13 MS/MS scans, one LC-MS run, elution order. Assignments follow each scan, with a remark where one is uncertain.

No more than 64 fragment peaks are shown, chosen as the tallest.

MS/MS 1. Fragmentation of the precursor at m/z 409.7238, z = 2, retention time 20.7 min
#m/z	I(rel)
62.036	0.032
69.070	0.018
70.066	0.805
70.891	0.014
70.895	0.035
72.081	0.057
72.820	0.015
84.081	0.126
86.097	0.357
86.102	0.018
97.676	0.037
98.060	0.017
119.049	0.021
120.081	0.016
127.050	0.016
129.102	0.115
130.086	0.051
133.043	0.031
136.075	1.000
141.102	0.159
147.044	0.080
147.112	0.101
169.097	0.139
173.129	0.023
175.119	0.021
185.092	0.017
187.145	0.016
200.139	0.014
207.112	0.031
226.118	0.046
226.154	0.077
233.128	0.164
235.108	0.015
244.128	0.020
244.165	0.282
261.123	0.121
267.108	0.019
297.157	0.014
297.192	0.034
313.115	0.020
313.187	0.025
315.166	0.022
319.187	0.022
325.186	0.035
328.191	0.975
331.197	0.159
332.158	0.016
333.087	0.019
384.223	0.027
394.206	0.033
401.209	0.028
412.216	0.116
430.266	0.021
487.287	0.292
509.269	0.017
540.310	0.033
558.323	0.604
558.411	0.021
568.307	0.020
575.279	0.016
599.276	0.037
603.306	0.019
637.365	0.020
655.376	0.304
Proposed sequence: unidentified

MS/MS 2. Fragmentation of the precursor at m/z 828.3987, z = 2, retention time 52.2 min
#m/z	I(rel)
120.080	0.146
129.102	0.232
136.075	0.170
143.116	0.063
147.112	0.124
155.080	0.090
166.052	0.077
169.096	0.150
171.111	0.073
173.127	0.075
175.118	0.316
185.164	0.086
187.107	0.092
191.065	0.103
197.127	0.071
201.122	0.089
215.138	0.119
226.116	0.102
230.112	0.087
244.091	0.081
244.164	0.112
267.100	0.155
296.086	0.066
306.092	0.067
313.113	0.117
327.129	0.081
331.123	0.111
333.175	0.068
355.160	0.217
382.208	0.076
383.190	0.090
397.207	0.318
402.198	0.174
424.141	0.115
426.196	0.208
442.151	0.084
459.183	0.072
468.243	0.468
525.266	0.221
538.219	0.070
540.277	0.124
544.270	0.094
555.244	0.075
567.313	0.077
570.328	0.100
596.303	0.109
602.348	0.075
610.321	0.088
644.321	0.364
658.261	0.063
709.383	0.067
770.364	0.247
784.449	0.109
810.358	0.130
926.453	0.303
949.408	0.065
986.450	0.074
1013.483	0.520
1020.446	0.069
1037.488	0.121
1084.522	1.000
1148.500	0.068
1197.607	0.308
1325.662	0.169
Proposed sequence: NN(deam)TQIASGVTETTYR
Confidence: strong, 85%
Not ruled out: N(deam)NTQIASGVTETTYR, very weak, 15%
Calculated mass: 1654.7798 Da; Share of listed intensity explained: 37%
Peak labels, taking the likeliest candidate: y1 175.118; y4 540.277; y6 770.364; y8 926.453; y9 1013.483; y10 1084.522; y11 1197.607; y12 1325.662; b3 331.123; b4 459.183; b3-H2O 313.113; b4-NH3 442.151; imm. Y 136.075

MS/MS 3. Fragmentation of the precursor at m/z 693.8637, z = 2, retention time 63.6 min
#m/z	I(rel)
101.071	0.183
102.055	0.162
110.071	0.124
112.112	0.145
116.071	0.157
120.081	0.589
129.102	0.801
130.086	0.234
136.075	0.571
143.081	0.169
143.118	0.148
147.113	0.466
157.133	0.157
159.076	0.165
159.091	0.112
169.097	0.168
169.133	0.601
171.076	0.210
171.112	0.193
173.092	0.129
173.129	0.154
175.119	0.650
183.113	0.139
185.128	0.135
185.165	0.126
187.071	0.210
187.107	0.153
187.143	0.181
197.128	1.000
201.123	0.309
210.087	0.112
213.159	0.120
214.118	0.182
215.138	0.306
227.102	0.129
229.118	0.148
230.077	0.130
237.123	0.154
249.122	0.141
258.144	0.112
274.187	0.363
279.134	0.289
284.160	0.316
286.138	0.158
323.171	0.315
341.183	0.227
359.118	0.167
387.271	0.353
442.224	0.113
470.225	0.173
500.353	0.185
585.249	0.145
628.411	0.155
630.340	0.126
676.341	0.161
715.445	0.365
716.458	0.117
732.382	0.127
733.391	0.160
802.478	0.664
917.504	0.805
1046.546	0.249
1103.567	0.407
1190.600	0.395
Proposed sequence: (+26)-LGSGEDSSQIIVR
Confidence: strong, 90%
Calculated mass: 1385.7151 Da; Share of listed intensity explained: 51%; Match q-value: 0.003
Peak labels: y1 175.119; y2 274.187; y3 387.271; y4 500.353; y5 628.411; y6 715.445; y7 802.478; y8 917.504; y9 1046.546; y10 1103.567; y11 1190.600; b2 197.128; b3 284.160; b4 341.183; b5 470.225; b6 585.249; b4-H2O 323.171; a1 112.112; a2 169.133; internal GE-CO 159.076; internal IV-CO 185.165; internal GE 187.071; internal IV 213.159; imm. Q 101.071; imm. E 102.055

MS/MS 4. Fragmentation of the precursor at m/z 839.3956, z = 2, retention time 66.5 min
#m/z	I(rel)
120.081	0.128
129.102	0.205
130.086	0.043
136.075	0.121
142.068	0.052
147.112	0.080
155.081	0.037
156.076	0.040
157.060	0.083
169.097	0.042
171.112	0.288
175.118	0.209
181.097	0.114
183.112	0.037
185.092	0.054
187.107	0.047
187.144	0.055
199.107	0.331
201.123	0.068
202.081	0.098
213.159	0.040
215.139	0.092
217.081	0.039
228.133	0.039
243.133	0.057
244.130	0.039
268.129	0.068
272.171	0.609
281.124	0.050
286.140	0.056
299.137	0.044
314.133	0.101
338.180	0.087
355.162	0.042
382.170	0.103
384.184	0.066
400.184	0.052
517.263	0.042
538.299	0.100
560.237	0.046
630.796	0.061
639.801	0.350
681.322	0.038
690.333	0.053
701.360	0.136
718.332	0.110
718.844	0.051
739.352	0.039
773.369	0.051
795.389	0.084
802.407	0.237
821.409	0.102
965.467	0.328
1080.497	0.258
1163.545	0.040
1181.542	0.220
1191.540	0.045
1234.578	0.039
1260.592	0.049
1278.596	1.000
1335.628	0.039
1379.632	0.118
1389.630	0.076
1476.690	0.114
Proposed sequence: GGSPTPTDYTYTVYR
Confidence: very strong, 99%
Calculated mass: 1676.7682 Da; Share of listed intensity explained: 67%; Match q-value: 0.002
Peak labels: y1 175.118; y2 338.180; y4 538.299; y5 701.360; y6 802.407; y7 965.467; y8 1080.497; y9 1181.542; y10 1278.596; y10²⁺ 639.801; y11 1379.632; y11²⁺ 690.333; y12 1476.690; b3 202.081; b4 299.137; b5 400.184; y9-H2O 1163.545; y10-H2O 1260.592; y10-H2O²⁺ 630.796; y11-H2O²⁺ 681.322; y13-H2O²⁺ 773.369; b4-H2O 281.124; b5-H2O 382.170; internal PT-CO 171.112; internal PT-H2O 181.097; internal TV-H2O 183.112; internal SP 185.092; internal PT 199.107; internal TV 201.123; internal TD 217.081; internal SPT-H2O 268.129; internal SPT 286.140; internal PTD 314.133; imm. Y 136.075

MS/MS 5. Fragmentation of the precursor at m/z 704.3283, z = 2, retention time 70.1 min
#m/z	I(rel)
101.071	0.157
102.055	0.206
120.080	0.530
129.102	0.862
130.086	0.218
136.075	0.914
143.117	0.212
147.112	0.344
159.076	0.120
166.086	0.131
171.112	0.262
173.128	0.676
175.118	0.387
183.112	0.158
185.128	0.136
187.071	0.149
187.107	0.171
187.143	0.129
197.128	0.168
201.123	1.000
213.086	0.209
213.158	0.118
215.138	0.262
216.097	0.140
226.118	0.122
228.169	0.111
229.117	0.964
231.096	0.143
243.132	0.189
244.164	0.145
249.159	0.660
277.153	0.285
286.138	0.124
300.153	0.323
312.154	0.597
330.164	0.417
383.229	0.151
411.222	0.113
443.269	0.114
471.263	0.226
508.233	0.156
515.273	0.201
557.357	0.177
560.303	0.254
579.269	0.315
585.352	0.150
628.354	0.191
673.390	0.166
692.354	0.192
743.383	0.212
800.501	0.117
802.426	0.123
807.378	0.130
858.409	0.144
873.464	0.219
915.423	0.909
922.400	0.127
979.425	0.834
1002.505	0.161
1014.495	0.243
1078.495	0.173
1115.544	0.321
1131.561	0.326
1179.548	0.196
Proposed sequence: VETVGDDIAWM(ox)R
Confidence: strong, 90%
Calculated mass: 1406.6500 Da; Share of listed intensity explained: 45%; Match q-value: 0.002
Peak labels: y1 175.118; y3 508.233; y4 579.269; y5 692.354; y6 807.378; y7 922.400; y8 979.425; y9 1078.495; y10 1179.548; b2 229.117; b3 330.164; y4-CH4SO 515.273; y5-CH4SO 628.354; y6-CH4SO 743.383; y7-CH4SO 858.409; y8-CH4SO 915.423; y9-CH4SO 1014.495; y10-CH4SO 1115.544; b3-H2O 312.154; b4-H2O 411.222; a2 201.123; internal DIA 300.153; imm. E 102.055

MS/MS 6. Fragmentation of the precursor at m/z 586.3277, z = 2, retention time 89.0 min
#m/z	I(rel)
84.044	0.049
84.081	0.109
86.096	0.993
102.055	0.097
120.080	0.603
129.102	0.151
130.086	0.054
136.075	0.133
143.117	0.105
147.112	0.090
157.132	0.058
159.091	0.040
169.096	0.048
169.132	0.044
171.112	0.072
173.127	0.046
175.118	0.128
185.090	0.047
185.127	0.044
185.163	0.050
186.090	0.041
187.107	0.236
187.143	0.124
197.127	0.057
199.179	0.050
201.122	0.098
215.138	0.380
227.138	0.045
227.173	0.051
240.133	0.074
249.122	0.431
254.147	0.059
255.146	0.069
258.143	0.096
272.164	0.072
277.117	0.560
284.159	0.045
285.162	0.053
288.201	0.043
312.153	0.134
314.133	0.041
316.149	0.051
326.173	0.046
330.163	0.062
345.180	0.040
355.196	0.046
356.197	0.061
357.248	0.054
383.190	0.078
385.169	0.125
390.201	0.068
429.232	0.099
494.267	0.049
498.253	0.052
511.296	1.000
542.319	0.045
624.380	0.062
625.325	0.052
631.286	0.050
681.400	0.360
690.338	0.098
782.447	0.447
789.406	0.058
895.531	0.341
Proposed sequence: FELTGIAPAPR
Confidence: very strong, 99%
Calculated mass: 1170.6397 Da; Share of listed intensity explained: 69%; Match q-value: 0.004
Peak labels: y1 175.118; y5 511.296; y6 624.380; y7 681.400; y8 782.447; y9 895.531; b2 277.117; b3 390.201; y2-NH3 255.146; y5-NH3 494.267; a2 249.122; internal GI-CO 143.117; internal IA-CO 157.132; internal AP 169.096; internal GI 171.112; internal IA 185.127; internal LT-CO 187.143; internal LT-H2O 197.127; internal LT 215.138; internal APA 240.133; imm. E-H2O 84.044; imm. L/I 86.096; imm. E 102.055; imm. F 120.080

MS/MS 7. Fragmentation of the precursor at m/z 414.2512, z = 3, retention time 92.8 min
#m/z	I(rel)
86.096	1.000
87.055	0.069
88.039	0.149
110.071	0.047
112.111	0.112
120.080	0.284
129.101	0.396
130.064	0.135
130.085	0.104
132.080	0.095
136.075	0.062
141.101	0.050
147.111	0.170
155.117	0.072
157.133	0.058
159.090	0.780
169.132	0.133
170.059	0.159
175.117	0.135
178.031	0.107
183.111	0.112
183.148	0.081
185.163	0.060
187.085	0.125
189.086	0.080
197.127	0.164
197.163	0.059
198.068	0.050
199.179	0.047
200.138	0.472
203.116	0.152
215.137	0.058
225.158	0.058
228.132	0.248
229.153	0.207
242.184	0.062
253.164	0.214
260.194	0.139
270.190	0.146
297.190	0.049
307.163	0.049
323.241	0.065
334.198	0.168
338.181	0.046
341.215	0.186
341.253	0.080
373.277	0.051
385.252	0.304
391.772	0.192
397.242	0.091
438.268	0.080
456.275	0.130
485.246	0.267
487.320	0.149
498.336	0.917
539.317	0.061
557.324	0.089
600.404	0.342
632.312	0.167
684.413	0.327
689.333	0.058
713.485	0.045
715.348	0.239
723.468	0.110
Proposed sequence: KLVDTWLRPL
Confidence: very strong, 99%
Calculated mass: 1239.7339 Da; Share of listed intensity explained: 41%; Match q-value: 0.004
Peak labels: y2 229.153; y3 385.252; y4 498.336; y5 684.413; b2 242.184; b3 341.253; b4 456.275; b5 557.324; y5-NH3²⁺ 334.198; b2-NH3 225.158; b3-H2O 323.241; b4-H2O 438.268; b5-H2O 539.317; imm. L/I 86.096; imm. D 88.039; imm. W 159.090

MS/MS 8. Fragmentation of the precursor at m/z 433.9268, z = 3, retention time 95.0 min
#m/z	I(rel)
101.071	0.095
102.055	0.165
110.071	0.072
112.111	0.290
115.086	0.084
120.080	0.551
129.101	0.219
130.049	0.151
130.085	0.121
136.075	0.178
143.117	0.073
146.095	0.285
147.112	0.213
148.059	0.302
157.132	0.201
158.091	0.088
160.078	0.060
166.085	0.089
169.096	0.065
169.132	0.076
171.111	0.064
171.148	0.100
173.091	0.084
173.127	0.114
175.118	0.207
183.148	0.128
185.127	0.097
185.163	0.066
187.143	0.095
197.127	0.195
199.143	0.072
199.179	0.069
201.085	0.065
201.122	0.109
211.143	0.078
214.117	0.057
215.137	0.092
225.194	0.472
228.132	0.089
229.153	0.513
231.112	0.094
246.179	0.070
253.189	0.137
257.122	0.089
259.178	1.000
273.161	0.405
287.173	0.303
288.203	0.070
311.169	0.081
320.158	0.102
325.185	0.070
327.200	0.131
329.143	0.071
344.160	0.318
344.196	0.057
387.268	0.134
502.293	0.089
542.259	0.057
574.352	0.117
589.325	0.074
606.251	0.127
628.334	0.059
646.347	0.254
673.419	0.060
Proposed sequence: AIAEQLVNLTVK via the M+1 peak
Confidence: moderate, 70%
Peak labels: y1 147.112; y2 246.179; y5 574.352; y6 673.419; b2 185.127; y1-H2O 129.101; y1-NH3 130.085; y2-NH3 229.153; a2 157.132; imm. Q 101.071; imm. E 102.055

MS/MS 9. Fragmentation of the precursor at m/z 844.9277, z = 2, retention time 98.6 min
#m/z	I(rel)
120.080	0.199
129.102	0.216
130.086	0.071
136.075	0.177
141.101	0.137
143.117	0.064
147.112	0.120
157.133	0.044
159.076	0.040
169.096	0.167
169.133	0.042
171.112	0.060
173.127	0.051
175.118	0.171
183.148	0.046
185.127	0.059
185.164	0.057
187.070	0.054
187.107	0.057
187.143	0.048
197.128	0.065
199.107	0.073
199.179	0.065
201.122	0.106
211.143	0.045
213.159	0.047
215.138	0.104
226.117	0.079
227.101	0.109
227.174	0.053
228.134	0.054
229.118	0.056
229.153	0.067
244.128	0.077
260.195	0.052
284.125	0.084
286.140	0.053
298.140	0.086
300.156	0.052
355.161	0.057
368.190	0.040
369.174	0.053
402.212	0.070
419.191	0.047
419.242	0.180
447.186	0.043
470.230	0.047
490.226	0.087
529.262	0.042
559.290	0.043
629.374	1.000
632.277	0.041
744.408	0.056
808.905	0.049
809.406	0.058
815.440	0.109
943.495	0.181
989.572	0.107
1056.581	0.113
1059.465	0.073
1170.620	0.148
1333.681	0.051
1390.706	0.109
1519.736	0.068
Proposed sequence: APEGYNLQADPLPFR via the M+1 peak
Confidence: very strong, 99%
Calculated mass: 1686.8366 Da; Share of listed intensity explained: 63%; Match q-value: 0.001
Peak labels: y1 175.118; y3 419.242; y5 629.374; y6 744.408; y7 815.440; y8 943.495; y9 1056.581; y10 1170.620; y11 1333.681; y12 1390.706; y13 1519.736; y14²⁺ 808.905; b2 169.096; b3 298.140; b4 355.161; b6 632.277; b10 1059.465; y3-NH3 402.212; a2 141.101; internal EG-CO 159.076; internal PL-CO 183.148; internal EG 187.070; internal PE-CO 199.107; internal PL 211.143; internal PE 227.101; internal NL 228.134; internal PEG 284.125; internal PEGY 447.186; imm. F 120.080; imm. Y 136.075; y14²⁺ 13C 809.406

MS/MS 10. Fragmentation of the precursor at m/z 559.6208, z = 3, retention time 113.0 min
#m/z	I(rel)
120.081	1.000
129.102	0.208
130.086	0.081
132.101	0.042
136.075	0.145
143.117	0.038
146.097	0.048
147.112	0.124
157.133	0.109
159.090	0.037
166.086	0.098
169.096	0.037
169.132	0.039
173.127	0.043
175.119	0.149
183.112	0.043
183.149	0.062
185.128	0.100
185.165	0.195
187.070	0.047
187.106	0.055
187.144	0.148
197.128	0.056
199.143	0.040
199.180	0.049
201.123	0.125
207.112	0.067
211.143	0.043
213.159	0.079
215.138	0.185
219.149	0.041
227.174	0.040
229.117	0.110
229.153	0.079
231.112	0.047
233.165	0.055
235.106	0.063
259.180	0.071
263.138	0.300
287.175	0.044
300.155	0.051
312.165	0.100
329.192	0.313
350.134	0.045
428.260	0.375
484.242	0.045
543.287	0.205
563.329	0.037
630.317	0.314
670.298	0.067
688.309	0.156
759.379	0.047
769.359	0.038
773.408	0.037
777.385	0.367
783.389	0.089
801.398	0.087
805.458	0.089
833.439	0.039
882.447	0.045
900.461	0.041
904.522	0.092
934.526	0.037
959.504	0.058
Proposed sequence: TN(deam)TALADLVFSDVPGR
Confidence: strong, 95%
Calculated mass: 1675.8417 Da; Share of listed intensity explained: 67%; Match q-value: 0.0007
Peak labels: y1 175.119; y3 329.192; y4 428.260; y5 543.287; y6 630.317; y7 777.385; b7 688.309; b8 801.398; b9 900.461; y3-NH3 312.165; y5-H2O²⁺ 263.138; y7-H2O 759.379; b5-H2O 484.242; b7-H2O 670.298; b8-H2O 783.389; b9-H2O 882.447; internal AL-CO 157.133; internal VP-CO 169.132; internal AL 185.128; internal LV-CO 185.165; internal AD 187.070; internal VP 197.128; internal DL-CO 201.123; internal FS-CO 207.112; internal LV 213.159; internal DL 229.117; internal FS 235.106; internal LAD 300.155; internal FSD 350.134; imm. F 120.081

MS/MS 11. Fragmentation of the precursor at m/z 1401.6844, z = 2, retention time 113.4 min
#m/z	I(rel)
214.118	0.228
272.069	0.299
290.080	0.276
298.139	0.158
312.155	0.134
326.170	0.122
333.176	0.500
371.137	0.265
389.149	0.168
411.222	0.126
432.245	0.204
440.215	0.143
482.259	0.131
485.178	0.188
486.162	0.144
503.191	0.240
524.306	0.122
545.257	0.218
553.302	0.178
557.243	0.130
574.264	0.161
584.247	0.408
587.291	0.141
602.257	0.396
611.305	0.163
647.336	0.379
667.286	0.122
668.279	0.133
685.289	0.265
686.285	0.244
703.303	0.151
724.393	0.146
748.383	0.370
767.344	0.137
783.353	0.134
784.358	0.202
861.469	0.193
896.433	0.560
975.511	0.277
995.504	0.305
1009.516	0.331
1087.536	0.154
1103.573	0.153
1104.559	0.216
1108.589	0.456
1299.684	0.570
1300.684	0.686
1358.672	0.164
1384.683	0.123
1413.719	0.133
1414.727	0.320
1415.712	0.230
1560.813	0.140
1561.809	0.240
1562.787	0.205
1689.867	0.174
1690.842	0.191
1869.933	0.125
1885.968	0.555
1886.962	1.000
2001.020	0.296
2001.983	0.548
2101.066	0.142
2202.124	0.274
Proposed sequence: EC(cam)VNVTVDPVQ(deam)FNPVQNLTGSAVGQ(deam)K
Confidence: weak, 40%
Not ruled out: EC(cam)VNVTVDPVQFN(deam)PVQNLTGSAVGQ(deam)K, very weak, 30%; EC(cam)VNVTVDPVQFNPVQ(deam)NLTGSAVGQ(deam)K, very weak, 20%
Peak labels, taking the likeliest candidate: y3 333.176; y4 432.245; y7 647.336; y8 748.383; y9 861.469; y10 975.511; y11 1103.573; y13 1299.684; y14 1413.719; y15 1560.813; y16 1689.867; y18 1885.968; b2 290.080; b3 389.149; b4 503.191; b5 602.257; b6 703.303; b2-H2O 272.069; b3-H2O 371.137; b4-H2O 485.178; b4-NH3 486.162; b5-H2O 584.247; b6-H2O 685.289; b6-NH3 686.285; b7-H2O 784.358; a5 574.264; internal VN 214.118; internal VDP 312.155; internal PVQ(deam) 326.170; internal VDPV 411.222; y13 13C 1300.684; y15 13C 1561.809; y18 13C 1886.962

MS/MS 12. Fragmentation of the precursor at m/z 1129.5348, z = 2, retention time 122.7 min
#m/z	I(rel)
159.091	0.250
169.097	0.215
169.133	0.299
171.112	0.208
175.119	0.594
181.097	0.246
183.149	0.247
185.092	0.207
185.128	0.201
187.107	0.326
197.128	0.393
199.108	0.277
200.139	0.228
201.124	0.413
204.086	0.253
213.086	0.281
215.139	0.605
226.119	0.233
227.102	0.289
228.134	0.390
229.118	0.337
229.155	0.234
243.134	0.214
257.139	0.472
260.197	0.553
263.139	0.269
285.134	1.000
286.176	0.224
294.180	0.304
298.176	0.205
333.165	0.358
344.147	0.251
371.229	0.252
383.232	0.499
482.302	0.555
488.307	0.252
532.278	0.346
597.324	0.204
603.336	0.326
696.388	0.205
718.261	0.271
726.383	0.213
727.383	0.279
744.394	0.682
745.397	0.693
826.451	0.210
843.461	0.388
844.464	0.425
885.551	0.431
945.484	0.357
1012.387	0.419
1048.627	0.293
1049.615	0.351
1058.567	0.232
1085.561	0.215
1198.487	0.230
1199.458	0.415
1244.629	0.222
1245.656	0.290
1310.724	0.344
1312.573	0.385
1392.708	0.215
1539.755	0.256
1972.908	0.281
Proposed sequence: HFGC(cam)TDFFWINLDDVEIK via the M+2 peak
Confidence: strong, 90%
Calculated mass: 2255.0357 Da; Share of listed intensity explained: 24%; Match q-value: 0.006
Peak labels: y2 260.197; y4 488.307; y5 603.336; y8 945.484; y9 1058.567; y10 1244.629; b2 285.134; b6 718.261; b8 1012.387; b9 1198.487; y3-H2O 371.229; a2 257.139; internal LDD 344.147; imm. W 159.091

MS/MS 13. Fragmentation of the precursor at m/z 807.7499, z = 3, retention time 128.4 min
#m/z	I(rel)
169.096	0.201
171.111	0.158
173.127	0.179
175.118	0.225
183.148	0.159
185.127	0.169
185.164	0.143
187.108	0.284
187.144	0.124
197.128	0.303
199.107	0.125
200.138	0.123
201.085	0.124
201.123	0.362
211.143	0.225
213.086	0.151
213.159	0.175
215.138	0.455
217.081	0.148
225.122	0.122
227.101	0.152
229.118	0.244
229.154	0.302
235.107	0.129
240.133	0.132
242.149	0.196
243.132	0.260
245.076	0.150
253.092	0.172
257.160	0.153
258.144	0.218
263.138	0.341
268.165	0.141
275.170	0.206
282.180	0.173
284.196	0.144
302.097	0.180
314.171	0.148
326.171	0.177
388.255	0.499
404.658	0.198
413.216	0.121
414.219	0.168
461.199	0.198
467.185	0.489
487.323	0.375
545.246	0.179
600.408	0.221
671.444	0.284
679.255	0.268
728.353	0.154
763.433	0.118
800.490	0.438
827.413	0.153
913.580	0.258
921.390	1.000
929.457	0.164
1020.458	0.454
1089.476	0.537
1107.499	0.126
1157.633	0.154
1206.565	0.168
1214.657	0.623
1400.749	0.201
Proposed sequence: HDVDPDEIVSVGDEIEALVLQK via the M+1 peak
Confidence: very strong, 99%
Calculated mass: 2419.2118 Da; Share of listed intensity explained: 67%; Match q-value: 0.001
Peak labels: y2 275.170; y3 388.255; y4 487.323; y5 600.408; y6 671.444; y7 800.490; y8 913.580; y10 1157.633; y11 1214.657; y13 1400.749; b2 253.092; b4 467.185; b7²⁺ 404.658; b8 921.390; b8²⁺ 461.199; b9 1020.458; b10 1107.499; b11 1206.565; y2-H2O 257.160; y2-NH3 258.144; b10-H2O 1089.476; b10-H2O²⁺ 545.246; internal VS-H2O 169.096; internal AL 185.127; internal IV-CO 185.164; internal VS 187.108; internal EA 201.085; internal DP 213.086; internal IV 213.159; internal EI-CO 215.138; internal DE-CO 217.081; internal EI-H2O 225.122; internal LQ 242.149; internal EI 243.132; internal DE 245.076; internal ALV 284.196; internal GDE 302.097; internal IEA 314.171

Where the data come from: Protease: trypsin. The peptide ions were fragmented by HCD; the mass spectrometer was Q Exactive Plus.